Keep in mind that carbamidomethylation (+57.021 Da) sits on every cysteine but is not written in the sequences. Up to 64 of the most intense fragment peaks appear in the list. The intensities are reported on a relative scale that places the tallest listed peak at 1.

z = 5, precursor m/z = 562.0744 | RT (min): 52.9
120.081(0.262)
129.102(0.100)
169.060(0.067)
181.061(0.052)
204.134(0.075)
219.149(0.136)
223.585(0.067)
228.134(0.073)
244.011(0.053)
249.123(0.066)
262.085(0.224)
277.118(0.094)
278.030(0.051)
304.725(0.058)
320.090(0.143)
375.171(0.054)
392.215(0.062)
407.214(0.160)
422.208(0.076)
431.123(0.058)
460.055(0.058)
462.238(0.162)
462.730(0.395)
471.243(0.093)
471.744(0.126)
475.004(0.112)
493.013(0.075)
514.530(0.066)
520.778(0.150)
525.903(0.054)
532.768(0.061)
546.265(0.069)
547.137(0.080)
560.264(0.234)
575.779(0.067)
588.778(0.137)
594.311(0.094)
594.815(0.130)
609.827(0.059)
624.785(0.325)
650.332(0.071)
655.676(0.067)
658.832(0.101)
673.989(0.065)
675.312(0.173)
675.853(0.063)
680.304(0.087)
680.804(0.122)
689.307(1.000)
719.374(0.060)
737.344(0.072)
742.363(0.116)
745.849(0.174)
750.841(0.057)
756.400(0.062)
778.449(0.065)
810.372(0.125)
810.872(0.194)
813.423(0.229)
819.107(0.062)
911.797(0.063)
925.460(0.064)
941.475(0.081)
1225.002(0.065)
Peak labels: 120.081 is imm F, 129.102 is y1-H2O, 204.134 is y2, 228.134 is internal VQ, 249.123 is internal TF, 277.118 is internal FE, 392.215 is y4, 407.214 is y8++, 422.208 is b7++, 462.238 is y9-H2O++, 462.730 is y9-NH3++, 471.243 is y9++, 520.778 is y10++, 560.264 is b9++, 594.311 is y11++, 594.815 is y11++ M+1, 624.785 is b10++, 658.832 is y12++, 680.304 is b11-H2O++, 680.804 is b11-H2O++ M+1, 689.307 is b11++, 742.363 is b6, 745.849 is b12++, 756.400 is y7, 810.372 is b13++, 810.872 is b13++ M+1, 813.423 is y8, 941.475 is y9
Possible sequences:
- SDFRVHTFEEEIEFVQGLNHSTGK, probability 99%
Modified residues: none
Molecular formula: C124H184N34O41
Organism: Escherichia coli
Residues whose order the peaks leave open: S1-H6, F8-E9, L18-H20, S21-T22, G23-K24

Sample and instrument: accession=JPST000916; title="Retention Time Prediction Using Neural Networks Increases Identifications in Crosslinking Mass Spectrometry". The sample derives from Escherichia coli. The study develops a neural network (xiRT) to predict chromatographic retention times of crosslinked peptides and uses them to rescore crosslink identifications. Data come from a DSS-crosslinked E. coli lysate separated by SEC, SCX, hSAX and reversed-phase chromatography, and from a crosslinked Fanconi anaemia monoubiquitin ligase complex separated by SCX and reversed phase. Sample details: material: Fanconi anaemia monoubiquitin ligase complex; extract: SCX fractionation; fraction: SCX 25 to 28. Proteins were cut into peptides with trypsin. MS instrument: Q Exactive.